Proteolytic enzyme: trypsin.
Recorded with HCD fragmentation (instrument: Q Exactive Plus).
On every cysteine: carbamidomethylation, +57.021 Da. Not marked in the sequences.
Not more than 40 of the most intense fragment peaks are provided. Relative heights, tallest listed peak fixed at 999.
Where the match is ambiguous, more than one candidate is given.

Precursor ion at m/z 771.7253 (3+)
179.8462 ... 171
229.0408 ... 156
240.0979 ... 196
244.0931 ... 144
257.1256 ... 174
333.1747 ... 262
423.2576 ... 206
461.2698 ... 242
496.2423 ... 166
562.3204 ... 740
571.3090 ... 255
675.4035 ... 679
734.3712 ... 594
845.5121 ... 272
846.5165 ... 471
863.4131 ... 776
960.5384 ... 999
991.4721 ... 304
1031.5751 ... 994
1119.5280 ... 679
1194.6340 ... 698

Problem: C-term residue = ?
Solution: K = lysine.

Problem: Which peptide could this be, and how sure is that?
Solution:
- KLAEEYEQQYADGLITKGEK (prob. 0.99)

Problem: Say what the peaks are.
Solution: 333.1747 is y3, 461.2698 is y4, 562.3204 is y5, 675.4035 is y6, 845.5121 is y8, 423.2576 is y8(2+), 960.5384 is y9, 1031.5751 is y10, 1194.6340 is y11, 571.3090 is b5, 734.3712 is b6, 863.4131 is b7, 991.4721 is b8, 496.2423 is b8(2+), 1119.5280 is b9, 244.0931 is internal ADG, 257.1256 is internal QQ

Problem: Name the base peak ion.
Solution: For m/z 960.5384, the assignment is y9: the last 9 residues (DGLITKGEK), charge 1+.